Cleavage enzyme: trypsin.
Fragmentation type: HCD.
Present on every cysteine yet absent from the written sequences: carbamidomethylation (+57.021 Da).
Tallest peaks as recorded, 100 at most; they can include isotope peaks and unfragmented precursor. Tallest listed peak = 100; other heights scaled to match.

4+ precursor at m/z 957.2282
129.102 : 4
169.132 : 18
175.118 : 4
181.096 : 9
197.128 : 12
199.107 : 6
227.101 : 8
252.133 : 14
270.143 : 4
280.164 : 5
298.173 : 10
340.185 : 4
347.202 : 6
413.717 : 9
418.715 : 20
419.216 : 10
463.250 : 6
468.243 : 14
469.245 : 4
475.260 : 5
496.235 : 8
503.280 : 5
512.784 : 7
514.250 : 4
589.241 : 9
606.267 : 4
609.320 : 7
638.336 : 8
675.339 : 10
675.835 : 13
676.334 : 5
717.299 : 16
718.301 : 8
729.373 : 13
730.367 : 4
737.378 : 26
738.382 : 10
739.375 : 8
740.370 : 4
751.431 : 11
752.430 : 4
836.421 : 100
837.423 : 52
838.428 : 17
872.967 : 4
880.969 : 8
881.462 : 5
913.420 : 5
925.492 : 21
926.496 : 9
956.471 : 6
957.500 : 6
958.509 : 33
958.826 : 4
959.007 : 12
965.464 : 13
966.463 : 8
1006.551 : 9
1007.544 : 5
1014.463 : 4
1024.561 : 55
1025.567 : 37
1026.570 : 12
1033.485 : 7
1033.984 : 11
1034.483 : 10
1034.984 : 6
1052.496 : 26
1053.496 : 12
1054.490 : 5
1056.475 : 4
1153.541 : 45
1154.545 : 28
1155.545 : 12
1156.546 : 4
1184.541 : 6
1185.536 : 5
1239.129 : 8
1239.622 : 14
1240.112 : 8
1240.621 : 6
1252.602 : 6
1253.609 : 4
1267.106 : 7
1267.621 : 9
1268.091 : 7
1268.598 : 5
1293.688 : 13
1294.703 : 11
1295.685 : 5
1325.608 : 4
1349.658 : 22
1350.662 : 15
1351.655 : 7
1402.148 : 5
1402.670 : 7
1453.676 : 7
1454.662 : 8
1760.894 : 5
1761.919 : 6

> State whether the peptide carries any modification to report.
None.

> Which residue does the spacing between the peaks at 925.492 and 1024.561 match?
Gap 99.069: valine (V), residue mass 99.068.

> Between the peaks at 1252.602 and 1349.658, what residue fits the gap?
Here the gap is 97.056, a match for proline (P) with its residue mass of 97.053.

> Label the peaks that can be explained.
175.118 y1+, 347.202 y3+, 475.260 y4+, 739.375 y6+, 836.421 y7+, 418.715 y7++, 965.464 y8+, 1052.496 y9+, 1153.541 y10+, 1252.602 y11+, 1349.658 y12+, 675.339 y12++, 1033.485 y19++, 1267.106 y23++, 503.280 b5+, 729.373 b7+, 413.717 b8++, 925.492 b9+, 463.250 b9++, 1024.561 b10+, 512.784 b10++, 1293.688 b13+, 880.969 b17++, 1006.551 b10-H2O+, 169.132 internal PV-CO, 181.096 internal TP-H2O, 197.128 internal PV, 199.107 internal TP, 227.101 internal PE, 252.133 internal PTA-H2O, 270.143 internal PTA, 280.164 internal VPT-H2O, 298.173 internal VPT, 340.185 internal PEL, 468.243 internal PELQ, 496.235 internal PTAPE, 514.250 internal PVTSE, 589.241 internal PSTSTD, 609.320 internal PTAPEL, 419.216 y7++ isotope, 469.245 internal PELQ isotope, 675.835 y12++ isotope, 676.334 y12++ 2nd isotope, 837.423 y7+ isotope, 838.428 y7+ 2nd isotope, 926.496 b9+ isotope, 966.463 y8+ isotope, 1025.567 b10+ isotope, 1026.570 b10+ 2nd isotope, 1033.984 y19++ isotope, 1034.483 y19++ 2nd isotope, 1034.984 y19++ 3rd isotope, 1053.496 y9+ isotope, 1054.490 y9+ 2nd isotope, 1154.545 y10+ isotope, 1155.545 y10+ 2nd isotope, 1156.546 y10+ 3rd isotope, 1253.609 y11+ isotope, 1350.662 y12+ isotope, 1351.655 y12+ 2nd isotope

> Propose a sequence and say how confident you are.
SSVKTPEPVVPTAPELQPSTSTDQPVTSEPTYQATR 0.99

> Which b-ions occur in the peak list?
b5, b7, b8, b9, b10, b13 and b17.

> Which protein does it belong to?
Mediator of DNA damage checkpoint protein 1 (MDC1, Q14676), residues 1235 to 1270.